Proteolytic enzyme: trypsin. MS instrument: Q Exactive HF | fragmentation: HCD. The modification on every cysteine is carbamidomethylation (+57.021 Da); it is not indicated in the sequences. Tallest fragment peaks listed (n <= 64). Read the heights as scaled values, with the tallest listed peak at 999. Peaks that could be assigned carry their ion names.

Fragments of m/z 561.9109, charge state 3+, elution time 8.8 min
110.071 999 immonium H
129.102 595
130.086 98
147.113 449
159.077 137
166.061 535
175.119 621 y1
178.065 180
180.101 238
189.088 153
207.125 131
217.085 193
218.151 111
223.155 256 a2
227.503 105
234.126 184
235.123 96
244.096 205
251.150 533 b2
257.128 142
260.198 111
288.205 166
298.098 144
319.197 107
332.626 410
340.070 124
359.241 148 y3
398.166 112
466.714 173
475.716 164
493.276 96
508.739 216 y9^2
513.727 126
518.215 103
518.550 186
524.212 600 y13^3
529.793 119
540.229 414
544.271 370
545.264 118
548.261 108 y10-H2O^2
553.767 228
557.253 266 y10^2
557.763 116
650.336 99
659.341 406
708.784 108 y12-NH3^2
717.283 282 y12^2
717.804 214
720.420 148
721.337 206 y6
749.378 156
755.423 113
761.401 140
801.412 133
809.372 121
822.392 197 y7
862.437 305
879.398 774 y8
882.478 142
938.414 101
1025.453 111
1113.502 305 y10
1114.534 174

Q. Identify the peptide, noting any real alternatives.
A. IHCCPHGTSCDLAR
Confidence in the match: 99%